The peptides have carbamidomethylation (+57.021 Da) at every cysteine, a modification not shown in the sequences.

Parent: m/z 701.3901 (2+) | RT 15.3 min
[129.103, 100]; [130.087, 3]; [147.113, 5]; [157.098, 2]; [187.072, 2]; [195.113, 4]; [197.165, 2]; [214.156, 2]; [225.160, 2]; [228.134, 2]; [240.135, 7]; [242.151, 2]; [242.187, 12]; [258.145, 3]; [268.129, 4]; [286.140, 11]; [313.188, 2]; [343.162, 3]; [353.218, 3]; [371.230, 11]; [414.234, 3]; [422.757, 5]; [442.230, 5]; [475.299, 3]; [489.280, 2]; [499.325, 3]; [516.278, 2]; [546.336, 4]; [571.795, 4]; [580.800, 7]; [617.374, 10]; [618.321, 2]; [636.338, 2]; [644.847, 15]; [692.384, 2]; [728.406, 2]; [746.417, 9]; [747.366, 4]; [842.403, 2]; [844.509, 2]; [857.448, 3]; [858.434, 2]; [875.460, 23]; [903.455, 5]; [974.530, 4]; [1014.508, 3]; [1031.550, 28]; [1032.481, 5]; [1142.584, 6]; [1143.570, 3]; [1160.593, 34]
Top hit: IKEGVEEAARTAK [0.99]
Modified residues: none; Calculated monoisotopic mass: 1400.7623 Da; Precursor mass error: +2.4 ppm; Backbone bonds with an ion: 10 of 12; Organism: Mus musculus
Assignments: y1-H2O 129.103 | y1-NH3 130.087 | y1 147.113 | int(GV) 157.098 | int(EG) 187.072 | b2-NH3 225.160 | int(KE-H2O) 240.135 | b2 242.187 | int(KE) 258.145 | int(EGV-H2O) 268.129 | int(EGV) 286.140 | b3-H2O 353.218 | b3 371.230 | int(KEGV) 414.234 | y4 475.299 | y10^2+ 516.278 | y5 546.336 | y11-H2O^2+ 571.795 | y11^2+ 580.800 | y6 617.374 | y12-NH3^2+ 636.338 | y12^2+ 644.847 | precursor-H2O^2+ 692.384 | y7-H2O 728.406 | y7 746.417 | y8-H2O 857.448 | y8-NH3 858.434 | y8 875.460 | y9 974.530 | y10 1031.550 | y11-H2O 1142.584 | y11-NH3 1143.570 | y11 1160.593

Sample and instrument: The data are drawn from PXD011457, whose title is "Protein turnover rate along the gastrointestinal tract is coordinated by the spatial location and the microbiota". The sample is from Mus musculus. Recorded for this sample: fraction: SAX fraction pH 11. Proteins were digested with trypsin. Fragment ions were generated by HCD.